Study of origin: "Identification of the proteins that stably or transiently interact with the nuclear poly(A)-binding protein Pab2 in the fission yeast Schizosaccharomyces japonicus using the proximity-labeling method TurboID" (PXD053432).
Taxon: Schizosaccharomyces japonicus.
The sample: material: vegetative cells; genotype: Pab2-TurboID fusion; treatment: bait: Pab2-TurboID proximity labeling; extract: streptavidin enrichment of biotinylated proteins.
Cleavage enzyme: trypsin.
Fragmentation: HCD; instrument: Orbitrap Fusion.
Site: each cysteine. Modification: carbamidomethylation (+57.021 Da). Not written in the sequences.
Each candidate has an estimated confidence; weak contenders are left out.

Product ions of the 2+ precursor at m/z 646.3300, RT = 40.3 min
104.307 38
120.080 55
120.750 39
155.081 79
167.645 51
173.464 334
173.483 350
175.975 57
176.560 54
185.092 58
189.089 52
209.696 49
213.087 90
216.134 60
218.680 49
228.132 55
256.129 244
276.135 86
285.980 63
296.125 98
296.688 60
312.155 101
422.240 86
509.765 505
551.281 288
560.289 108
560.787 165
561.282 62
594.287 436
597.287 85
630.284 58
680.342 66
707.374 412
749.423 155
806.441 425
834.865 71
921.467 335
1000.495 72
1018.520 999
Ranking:
#1 ATTPDVLGDFQK (confidence 0.99)
Modifications: none
Elemental formula: C57H90N14O20
Monoisotopic mass: 1290.6456 Da
Backbone bonds with an ion: 7 of 11
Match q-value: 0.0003
Species: Schizosaccharomyces japonicus
Labelled peaks: y3 at 422.240, y5 at 594.287, y6 at 707.374, y7 at 806.441, y8 at 921.467, y9 at 1018.520, y9^2 at 509.765, y10^2 at 560.289, y10-18^2 at 551.281, b2-18 at 155.081, b3-18 at 256.129, PD-28 internal at 185.092, PD internal at 213.087, FQ internal at 276.135, PDV internal at 312.155, PDVLGD internal at 597.287, Imm-F at 120.080